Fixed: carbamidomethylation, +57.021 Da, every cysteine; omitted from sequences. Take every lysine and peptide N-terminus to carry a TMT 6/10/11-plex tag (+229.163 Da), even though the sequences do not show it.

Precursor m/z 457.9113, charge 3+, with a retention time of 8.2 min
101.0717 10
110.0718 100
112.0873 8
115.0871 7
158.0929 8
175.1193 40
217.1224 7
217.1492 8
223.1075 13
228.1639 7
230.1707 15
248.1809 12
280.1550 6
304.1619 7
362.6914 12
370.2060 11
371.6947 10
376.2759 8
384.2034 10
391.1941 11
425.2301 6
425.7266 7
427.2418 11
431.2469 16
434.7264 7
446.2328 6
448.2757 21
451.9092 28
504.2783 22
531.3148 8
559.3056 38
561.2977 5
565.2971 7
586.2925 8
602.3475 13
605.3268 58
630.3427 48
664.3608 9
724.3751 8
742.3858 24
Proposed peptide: SNQAHTLSER (0.99)
Modifications: only the fixed ones
Chemical formula: C53[13C]4H95N18[15N]O20
Calculated mass: 1370.7105 Da
Precursor mass error: +1.1 ppm
Explained intensity: 77%
Cleavages seen: 8 of 9
Protein: Inhibitor of Bruton tyrosine kinase (Ibtk, A0A8I5ZUJ7)
Location: 689-698
Organism: Rattus norvegicus
Interpreted peaks:
mz,ion
101.0717,immonium Q
110.0718,immonium H
112.0873,immonium R-NH3
158.0929,y1-NH3+
175.1193,y1+
230.1707,whole tag
304.1619,y2+
362.6914,y6-H2O++
371.6947,y6++
384.2034,b5++
391.1941,y3+
425.7266,b6-H2O++
431.2469,b2+
434.7264,b6++
451.9092,parent-H2O+++
504.2783,y4+
531.3148,a3+
559.3056,b3+
602.3475,a4+
605.3268,y5+
630.3427,b4+
724.3751,y6-H2O+
742.3858,y6+

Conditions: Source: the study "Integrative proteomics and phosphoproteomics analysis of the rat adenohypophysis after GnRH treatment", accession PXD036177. organism=Rattus norvegicus. Conditions of this sample: material: adenohypophysis; multiplexed conditions: negative control and GnRH (gonadorelin) treated. Enzyme: trypsin. Fragmentation was carried out by HCD, with Q Exactive HF as the instrument.